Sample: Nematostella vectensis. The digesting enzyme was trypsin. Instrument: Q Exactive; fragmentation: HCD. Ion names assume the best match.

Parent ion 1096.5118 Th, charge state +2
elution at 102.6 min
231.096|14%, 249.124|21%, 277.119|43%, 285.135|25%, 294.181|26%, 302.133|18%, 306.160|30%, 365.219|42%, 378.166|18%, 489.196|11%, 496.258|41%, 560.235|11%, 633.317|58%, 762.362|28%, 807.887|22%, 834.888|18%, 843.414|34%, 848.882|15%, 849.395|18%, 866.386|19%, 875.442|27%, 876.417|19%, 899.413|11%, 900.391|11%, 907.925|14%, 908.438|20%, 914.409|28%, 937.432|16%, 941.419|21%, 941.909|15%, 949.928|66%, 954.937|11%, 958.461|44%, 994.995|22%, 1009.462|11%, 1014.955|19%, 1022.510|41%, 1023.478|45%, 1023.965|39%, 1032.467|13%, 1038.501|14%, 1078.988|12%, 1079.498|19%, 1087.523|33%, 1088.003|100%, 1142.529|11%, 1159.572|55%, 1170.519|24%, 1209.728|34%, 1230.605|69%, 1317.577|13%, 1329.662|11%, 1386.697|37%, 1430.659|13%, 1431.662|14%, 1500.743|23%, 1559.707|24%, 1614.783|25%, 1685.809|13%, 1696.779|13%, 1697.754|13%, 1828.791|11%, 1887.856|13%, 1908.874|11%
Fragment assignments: 1088.003 precursor-17(2+), 1230.605 y10, 949.928 b17(2+), 633.317 y5, 1159.572 y9, 958.461 y17(2+), 277.119 b2, 365.219 y3, 1022.510 y8, 496.258 y4, 1386.697 y12, 843.414 y15(2+), 1087.523 precursor-18(2+), 914.409 b16(2+), 762.362 y6, 875.442 y7, 294.181 y2, 285.135 internal HF, 1614.783 y14, 1559.707 b14, 1170.519 b11, 1500.743 y13, 807.887 y14(2+), 249.124 a2, 941.419 b17-17(2+), 1014.955 b18-17(2+), 378.166 b3, 302.133 internal TEA, 848.882 b15(2+), 907.925 y16(2+), 231.096 internal ET, 1431.662 b13 13C, 1430.659 b13, 1696.779 b15, 1317.577 b12, 1685.809 y15, 489.196 b4-18, 560.235 b5-18, 899.413 y16-17(2+), 1329.662 y11, 1142.529 y9-17
Candidate: FETEANNGVAHFLEHMAFK, 0.99
Modifications: none
Elemental formula: C99H142N26O29S
Monoisotopic mass: 2191.0157 Da
Precursor mass error: -3.0 ppm
Share of listed intensity explained: 73%
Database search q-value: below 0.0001
Protein: Mitochondrial-processing peptidase subunit beta (NEMVEDRAFT_v1g168160, A7S9Y6)
Location: 88-106
Neutral mass: 2191.009 Da